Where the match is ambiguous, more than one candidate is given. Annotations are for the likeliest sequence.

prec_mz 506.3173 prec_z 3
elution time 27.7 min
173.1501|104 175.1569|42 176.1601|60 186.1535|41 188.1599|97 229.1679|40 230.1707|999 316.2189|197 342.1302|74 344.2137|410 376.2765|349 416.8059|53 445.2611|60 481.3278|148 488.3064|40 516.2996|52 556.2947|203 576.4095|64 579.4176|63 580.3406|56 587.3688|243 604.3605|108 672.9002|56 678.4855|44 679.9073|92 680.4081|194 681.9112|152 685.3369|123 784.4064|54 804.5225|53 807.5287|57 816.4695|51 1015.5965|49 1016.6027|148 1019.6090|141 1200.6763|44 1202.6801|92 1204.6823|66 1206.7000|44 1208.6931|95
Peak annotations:
| m/z | ion |
|---|---|
| 230.1707 | intact tag |
| 316.2189 | a1 |
| 342.1302 | internal-PDE |
| 344.2137 | b1 |
| 376.2765 | y1 |
| 416.8059 | y3^2 |
| 481.3278 | y4^2 |
| 556.2947 | b3 |
| 587.3688 | y6^2 |
| 685.3369 | b4 |
| 784.4064 | b5 |
Assignment: (+229.16)-NPDEVK(+229.16)K(+229.16) (high, 99%)
Molecular formula: C59[13C]12H120N13[15N]3O19 | Precursor error: +4.7 ppm | Cleavages seen: 5 of 6 | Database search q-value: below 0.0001 | Protein match: Parvalbumin alpha (Pvalb, P32848) | Organism: Mus musculus | Residues whose order the peaks leave open: P2-D3

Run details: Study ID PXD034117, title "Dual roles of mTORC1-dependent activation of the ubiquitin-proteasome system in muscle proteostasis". The sample material stems from Mus musculus. Experimental condition: material: skeletal muscle. Peptides were produced with trypsin as the protease. The experiment used Q Exactive HF as its mass spectrometer.